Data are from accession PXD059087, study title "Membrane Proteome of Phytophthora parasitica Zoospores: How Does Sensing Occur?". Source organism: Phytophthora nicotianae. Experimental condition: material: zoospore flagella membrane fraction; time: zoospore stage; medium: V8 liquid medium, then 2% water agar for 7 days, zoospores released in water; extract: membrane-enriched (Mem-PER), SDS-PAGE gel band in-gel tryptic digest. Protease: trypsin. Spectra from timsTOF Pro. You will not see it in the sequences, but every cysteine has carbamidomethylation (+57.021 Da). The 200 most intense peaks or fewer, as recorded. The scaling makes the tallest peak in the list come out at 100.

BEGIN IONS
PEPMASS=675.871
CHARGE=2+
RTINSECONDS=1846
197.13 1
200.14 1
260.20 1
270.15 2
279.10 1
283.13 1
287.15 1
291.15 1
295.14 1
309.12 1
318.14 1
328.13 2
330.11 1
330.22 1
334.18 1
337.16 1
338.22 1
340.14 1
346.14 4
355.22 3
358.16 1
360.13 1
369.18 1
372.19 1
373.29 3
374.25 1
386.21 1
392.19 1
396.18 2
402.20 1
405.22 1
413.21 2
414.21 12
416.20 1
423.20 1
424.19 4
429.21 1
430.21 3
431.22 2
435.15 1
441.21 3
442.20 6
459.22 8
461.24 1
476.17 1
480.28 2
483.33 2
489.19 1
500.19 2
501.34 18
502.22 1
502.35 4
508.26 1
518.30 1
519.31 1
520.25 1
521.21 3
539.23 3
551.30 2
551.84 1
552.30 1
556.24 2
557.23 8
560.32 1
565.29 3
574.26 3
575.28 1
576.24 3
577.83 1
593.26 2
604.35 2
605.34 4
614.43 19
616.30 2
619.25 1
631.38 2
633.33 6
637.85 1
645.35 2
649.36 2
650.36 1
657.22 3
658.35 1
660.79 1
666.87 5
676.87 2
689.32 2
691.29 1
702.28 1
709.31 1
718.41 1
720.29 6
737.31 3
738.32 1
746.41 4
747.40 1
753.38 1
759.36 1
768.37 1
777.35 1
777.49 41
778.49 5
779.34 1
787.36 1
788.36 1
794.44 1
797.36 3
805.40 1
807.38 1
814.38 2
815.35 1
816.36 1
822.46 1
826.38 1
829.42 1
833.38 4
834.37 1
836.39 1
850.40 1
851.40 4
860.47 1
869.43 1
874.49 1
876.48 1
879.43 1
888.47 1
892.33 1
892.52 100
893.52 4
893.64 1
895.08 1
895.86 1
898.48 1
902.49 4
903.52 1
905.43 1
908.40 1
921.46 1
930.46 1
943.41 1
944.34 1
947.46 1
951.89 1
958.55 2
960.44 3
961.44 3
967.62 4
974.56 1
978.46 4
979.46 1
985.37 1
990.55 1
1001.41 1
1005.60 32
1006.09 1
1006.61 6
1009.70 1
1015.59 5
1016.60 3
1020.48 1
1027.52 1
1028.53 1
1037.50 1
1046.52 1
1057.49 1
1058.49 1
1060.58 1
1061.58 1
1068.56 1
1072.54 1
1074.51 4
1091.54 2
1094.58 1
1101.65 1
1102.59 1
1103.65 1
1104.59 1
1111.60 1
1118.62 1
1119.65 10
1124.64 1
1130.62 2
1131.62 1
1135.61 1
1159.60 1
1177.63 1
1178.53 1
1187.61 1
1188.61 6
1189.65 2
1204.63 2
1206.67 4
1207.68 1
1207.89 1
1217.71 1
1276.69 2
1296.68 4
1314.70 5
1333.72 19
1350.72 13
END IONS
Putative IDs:
#1 GSSNLDYIQIIK | near certain
PTMs: none; Calculated monoisotopic mass: 1349.7191 Da; Bonds covered: 10 of 11; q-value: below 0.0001; Order not fixed by the main ion series: G1-S2
Peaks accounted for:
ion	m/z
y7+	892.52
y6+	777.49
y8+	1005.60
y5+	614.43
y4+	501.34
parent+	1350.72
y9+	1119.65
b6-NH3+	557.23
b5+	459.22
b5-NH3+	442.20
b7-NH3+	720.29
y8+ isotope	1006.61
parent-H2O++	666.87
y6+ isotope	778.49
b8-NH3+	833.38
y7+ isotope	893.52
b10-NH3+	1074.51
y4+ isotope	502.35
y10+	1206.67
b4+	346.14
b9+	978.46
b6+	574.26
b7+	737.31
y3+	373.29
b9-NH3+	961.44
b5-H2O+	441.21
b9-H2O+	960.44
y11-NH3+	1276.69
y4-H2O+	483.33
b4-H2O+	328.13
y10-NH3+	1189.65
b11+	1204.63
b6-H2O+	556.24
b10+	1091.54
y2+	260.20
internal YIQ	405.22
b7+ isotope	738.32
b9+ isotope	979.46
b8+	850.40
internal YIQI	518.30
y10+ isotope	1207.68
y9++	560.32
internal LDY	392.19
b8-NH3+ isotope	834.37
internal YIQI isotope	519.31
internal DY	279.10
b11-NH3+	1187.61
internal SSNL	402.20
y9-H2O+	1101.65
a4+	318.14